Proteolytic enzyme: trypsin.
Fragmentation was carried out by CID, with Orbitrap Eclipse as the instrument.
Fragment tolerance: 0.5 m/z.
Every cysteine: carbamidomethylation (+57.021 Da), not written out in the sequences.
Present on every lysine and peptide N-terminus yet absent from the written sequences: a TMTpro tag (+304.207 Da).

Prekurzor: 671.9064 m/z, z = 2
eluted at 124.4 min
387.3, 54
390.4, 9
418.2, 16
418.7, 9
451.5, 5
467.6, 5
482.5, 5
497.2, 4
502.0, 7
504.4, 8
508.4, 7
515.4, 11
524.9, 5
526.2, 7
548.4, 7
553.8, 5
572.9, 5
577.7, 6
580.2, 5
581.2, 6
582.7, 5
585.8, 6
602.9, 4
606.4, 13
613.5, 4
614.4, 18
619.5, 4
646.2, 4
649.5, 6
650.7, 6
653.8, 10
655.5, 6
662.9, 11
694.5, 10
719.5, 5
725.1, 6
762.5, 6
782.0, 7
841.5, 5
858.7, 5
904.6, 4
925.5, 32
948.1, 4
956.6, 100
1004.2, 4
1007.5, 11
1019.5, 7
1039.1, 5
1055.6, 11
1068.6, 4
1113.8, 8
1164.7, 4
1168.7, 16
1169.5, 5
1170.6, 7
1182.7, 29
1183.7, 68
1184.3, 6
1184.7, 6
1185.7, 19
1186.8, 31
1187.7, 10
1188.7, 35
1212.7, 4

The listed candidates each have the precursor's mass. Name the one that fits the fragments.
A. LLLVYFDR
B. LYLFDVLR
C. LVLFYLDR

B, namely LYLFDVLR.

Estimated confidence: 0.99
Assigned peaks:
* 387.3 = y3
* 390.4 = a1
* 418.2 = b1
* 649.5 = y5
* 662.9 = precursor-18^2
* 694.5 = b3
* 762.5 = y6
* 841.5 = b4
* 925.5 = y7
* 956.6 = b5
* 1055.6 = b6
* 1168.7 = b7
* 1169.5 = b7 iso1